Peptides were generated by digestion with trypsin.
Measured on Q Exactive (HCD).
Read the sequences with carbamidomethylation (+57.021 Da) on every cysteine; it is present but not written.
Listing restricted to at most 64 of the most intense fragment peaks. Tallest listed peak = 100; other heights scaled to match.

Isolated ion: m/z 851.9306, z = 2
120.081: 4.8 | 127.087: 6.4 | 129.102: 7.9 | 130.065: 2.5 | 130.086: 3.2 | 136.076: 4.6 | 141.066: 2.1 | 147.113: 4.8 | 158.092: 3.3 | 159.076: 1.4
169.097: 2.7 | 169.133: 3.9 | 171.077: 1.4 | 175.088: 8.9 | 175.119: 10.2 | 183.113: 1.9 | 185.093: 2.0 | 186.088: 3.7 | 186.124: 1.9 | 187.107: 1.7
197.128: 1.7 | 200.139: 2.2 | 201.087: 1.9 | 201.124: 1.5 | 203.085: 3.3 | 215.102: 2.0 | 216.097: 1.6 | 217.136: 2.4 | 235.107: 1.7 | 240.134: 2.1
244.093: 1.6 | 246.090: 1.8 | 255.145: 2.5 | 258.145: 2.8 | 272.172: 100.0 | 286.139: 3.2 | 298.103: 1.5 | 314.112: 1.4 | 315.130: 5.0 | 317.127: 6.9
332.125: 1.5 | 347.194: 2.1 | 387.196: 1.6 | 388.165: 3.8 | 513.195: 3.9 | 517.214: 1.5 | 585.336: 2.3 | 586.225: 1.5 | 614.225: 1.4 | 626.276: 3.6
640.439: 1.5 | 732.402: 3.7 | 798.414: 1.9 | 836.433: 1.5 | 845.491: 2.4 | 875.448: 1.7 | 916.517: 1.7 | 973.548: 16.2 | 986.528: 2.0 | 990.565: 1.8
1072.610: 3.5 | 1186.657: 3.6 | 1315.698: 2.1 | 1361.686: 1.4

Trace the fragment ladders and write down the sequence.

Precursor m/z = 851.9306, charge = 2+, neutral mass = 1701.847 Da.

With water plus a proton (19.018) as the starting point, the y ladder from the C-terminus reads:
y1 175.119: +156.101 = R
y2 272.172: +97.053 = P
y3 387.196: +115.024 = D
y5 585.336: +198.140 = a gap consistent with V + V
y6 732.402: +147.066 = F
y7 845.491: +113.089 = L/I
y8 916.517: +71.026 = A
y9 973.548: +57.031 = G
y10 1072.610: +99.062 = V
y11 1186.657: +114.047 = N
y12 1315.698: +129.041 = E
End of the y ladder to MH+: 387.16 = residues left unassigned

Stepping through the b ions from the N-terminus, beginning from a proton (1.007):
b2 203.085: +202.078 = maybe A + M, or D + S, or T + T; order not shown
b3 317.127: +114.042 = N
b4 388.165: +71.038 = A

From these steps alone: [202.078 Da]NAENVGALF[198.140 Da]DPR. Leu and Ile weigh the same, so both are written L.

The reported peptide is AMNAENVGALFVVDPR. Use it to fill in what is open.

202.078: AM, 202.078 by calculation
198.140: VV, 198.137 by calculation
Total: 1701.851 Da calculated, 1701.847 Da from the precursor.

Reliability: very high, 99%
Ion assignments:
m/z 175.119: y1
m/z 272.172: y2
m/z 387.196: y3
m/z 585.336: y5
m/z 732.402: y6
m/z 845.491: y7
m/z 916.517: y8
m/z 973.548: y9
m/z 1072.610: y10
m/z 1186.657: y11
m/z 1315.698: y12
m/z 203.085: b2
m/z 317.127: b3
m/z 388.165: b4
m/z 158.092: y1-NH3
m/z 255.145: y2-NH3
m/z 614.225: b6-NH3
m/z 175.088: a2
m/z 186.088: NA internal
m/z 187.107: VD-CO internal
m/z 201.087: AE internal
m/z 215.102: VD internal
m/z 216.097: EN-CO internal
m/z 244.093: EN internal
m/z 246.090: MN internal
m/z 315.130: NAE internal
m/z 120.081: F immonium